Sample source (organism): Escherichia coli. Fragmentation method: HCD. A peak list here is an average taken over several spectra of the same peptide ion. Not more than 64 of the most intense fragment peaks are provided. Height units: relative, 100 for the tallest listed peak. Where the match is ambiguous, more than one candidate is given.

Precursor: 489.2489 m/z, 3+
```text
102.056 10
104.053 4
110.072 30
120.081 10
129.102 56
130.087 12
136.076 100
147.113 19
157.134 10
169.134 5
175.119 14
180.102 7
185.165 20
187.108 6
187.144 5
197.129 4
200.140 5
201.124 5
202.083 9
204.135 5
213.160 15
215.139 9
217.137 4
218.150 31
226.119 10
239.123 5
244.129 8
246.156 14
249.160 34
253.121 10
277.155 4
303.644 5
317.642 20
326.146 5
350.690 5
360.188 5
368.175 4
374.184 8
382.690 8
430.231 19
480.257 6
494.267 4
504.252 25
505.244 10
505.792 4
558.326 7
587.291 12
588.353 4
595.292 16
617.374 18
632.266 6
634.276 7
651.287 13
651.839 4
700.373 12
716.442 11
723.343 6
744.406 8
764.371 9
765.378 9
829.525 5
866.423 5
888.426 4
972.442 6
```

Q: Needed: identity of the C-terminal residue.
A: K = lysine.

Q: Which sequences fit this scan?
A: YLSDDKWKPDAK [high, 99%]

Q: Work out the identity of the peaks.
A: 147.113 y_1, 218.150 y_2, 430.231 y_4, 558.326 y_5, 744.406 y_6, 494.267 y_8++, 595.292 y_10++, 651.839 y_11++, 277.155 b_2, 129.102 y_1-H2O, 130.087 y_1-NH3, 200.140 y_2-H2O, 201.124 y_2-NH3, 249.160 a_2, 136.076 imm Y

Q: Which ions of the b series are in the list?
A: b2.

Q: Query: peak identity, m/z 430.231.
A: The peak at m/z 430.231 is assigned to y_4, which represents the last 4 residues (PDAK), charge 1+.

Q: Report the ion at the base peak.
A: At m/z 136.076 the ion is imm Y, which denotes the immonium ion of tyrosine.